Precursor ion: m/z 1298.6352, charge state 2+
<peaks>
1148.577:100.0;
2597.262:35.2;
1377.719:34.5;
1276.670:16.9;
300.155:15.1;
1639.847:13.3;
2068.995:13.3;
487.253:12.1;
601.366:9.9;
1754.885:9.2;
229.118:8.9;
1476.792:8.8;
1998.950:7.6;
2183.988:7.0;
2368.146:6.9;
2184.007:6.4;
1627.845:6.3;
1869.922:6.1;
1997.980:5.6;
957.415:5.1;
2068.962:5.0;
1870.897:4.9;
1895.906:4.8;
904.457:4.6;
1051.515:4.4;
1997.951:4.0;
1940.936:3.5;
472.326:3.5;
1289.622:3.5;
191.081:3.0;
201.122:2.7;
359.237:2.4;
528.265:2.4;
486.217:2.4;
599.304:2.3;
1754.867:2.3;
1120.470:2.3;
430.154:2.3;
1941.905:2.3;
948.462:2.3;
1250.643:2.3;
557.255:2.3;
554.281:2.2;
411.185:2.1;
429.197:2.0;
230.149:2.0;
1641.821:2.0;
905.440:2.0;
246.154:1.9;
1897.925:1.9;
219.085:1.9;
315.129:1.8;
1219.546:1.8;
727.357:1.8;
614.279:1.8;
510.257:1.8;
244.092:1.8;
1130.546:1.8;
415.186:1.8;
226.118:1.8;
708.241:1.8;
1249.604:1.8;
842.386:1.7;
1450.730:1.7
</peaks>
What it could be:
#1 VEALDAGADDYVTKPFGMDELLAR	99%
PTMs: none; Chemical formula: C114H178N28O39S; Calculated monoisotopic mass: 2595.2527 Da; Mass error: +1.2 ppm; Source protein: KDP operon transcriptional regulatory protein KdpE (kdpE, A0ABY3YXN5); Position in protein: 88-111; Neutral mass: 2595.256 Da; Residues the ladder does not order: V1-E2, G17-D19, A23-R24
Fragment ions:
246.154  y2
359.237  y3
472.326  y4
601.366  y5
904.457  y8
1051.515  y9
1148.577  y10
1276.670  y11
1377.719  y12
1476.792  y13
1639.847  y14
1754.885  y15
1869.922  y16
1940.936  y17
1997.951  y18
2068.995  y19
2184.007  y20
2368.146  y22
229.118  b2
300.155  b3
528.265  b5
599.304  b6
727.357  b8
842.386  b9
957.415  b10
1120.470  b11
1219.546  b12
510.257  b5-H2O
201.122  a2
1289.622  p-H2O^2
230.149  int(TK)
244.092  int(DAG)
315.129  int(DAGA)
429.197  int(EALD)
1998.950  y18 iso1

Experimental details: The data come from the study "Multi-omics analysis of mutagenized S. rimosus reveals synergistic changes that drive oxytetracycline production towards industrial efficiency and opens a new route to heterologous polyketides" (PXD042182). Derived from Streptomyces rimosus subsp. rimosus. Sample details: material: cells. Proteins were proteolysed with trypsin. What were the spectra measured on? Q Exactive HF. These are deconvoluted peaks, so an ion of higher charge, the precursor included, can appear at its 1+ m/z.